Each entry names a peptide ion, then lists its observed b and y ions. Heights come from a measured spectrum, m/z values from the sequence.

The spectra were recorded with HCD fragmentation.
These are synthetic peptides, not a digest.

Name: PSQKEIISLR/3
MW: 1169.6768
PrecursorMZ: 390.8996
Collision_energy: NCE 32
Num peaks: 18
175.119 320 y1
185.092 60 b2
244.663 20 y4 2+
285.648 100 b5 2+
288.203 90 y2
313.151 80 b3
342.190 50 b6 2+
375.235 999 y3
429.774 60 y7 2+
441.246 80 b4
442.248 20 b8 2+
488.319 819 y4
537.319 60 y9 2+
570.288 150 b5
601.403 360 y5
683.372 70 b6
730.446 270 y6
858.541 150 y7

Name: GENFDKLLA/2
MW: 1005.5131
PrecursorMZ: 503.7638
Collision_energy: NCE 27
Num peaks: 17
187.071 390 b2
203.139 260 y2
301.114 150 b3
316.223 20 y3
353.710 20 y6 2+
402.698 60 b7 2+
410.732 90 y7 2+
444.318 60 y4
448.183 60 b4
459.240 40 b8 2+
559.345 300 y5
563.210 70 b5
691.305 150 b6
706.413 200 y6
804.389 999 b7
820.456 350 y7
917.473 190 b8

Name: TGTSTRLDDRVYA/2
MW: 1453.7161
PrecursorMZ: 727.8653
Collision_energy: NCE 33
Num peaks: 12
159.076 71 b2
253.118 214 y2
508.288 571 y4
552.276 571 b10 2+
601.810 71 b11 2+
604.305 71 b6
623.315 999 y5
683.341 285 b12 2+
738.342 143 y6
832.416 856 b8
851.426 143 y7
947.443 428 b9

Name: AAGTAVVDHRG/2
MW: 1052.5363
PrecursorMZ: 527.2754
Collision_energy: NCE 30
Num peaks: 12
143.081 300 b2
301.151 270 b4
369.199 839 y3
372.188 260 b5
427.728 280 y8 2+
456.238 799 y9 2+
484.226 390 y4
491.757 230 y10 2+
583.295 999 y5
682.363 709 y6
753.400 649 y7
911.469 340 y9

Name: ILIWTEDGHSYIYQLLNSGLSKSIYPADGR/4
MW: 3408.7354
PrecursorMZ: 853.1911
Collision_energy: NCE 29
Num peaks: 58
175.119 20 y1
227.175 999 b2
232.140 400 y2
258.132 50 y5 2+
339.664 50 y6 2+
340.259 170 b3
347.167 20 y3
418.204 30 y4
503.769 30 y9 2+
515.257 370 y5
526.339 50 b4
547.285 40 y10 2+
603.828 30 y11 2+
627.386 10 b5
632.338 60 y12 2+
658.320 20 b11 2+
675.854 90 y13 2+
678.321 260 y6
714.862 20 b12 2+
732.876 250 y14 2+
789.418 290 y15 2+
791.405 80 y7
796.393 20 b13 2+
828.096 20 y22 3+
845.960 220 y16 2+
847.103 20 y23 3+
860.422 50 b14 2+
878.437 250 y8
885.445 50 y24 3+
909.989 120 y17 2+
911.481 40 b24 3+
916.965 20 b15 2+
928.477 80 b8
962.142 310 y26 3+
991.521 160 y18 2+
1006.532 60 y9
1024.168 430 y27 3+
1048.063 50 y19 2+
1061.863 420 y28 3+
1065.536 20 b9
1093.564 100 y10
1099.558 80 y29 3+
1129.594 50 y20 2+
1173.110 90 y21 2+
1241.640 20 y22 2+
1263.669 40 y12
1270.151 30 y23 2+
1310.176 20 b23 2+
1315.632 50 b11
1327.664 40 y24 2+
1350.701 30 y13
1392.185 10 y25 2+
1428.716 60 b12
1442.709 30 y26 2+
1464.744 40 y14
1577.828 20 y15
1591.779 20 b13
1719.838 30 b14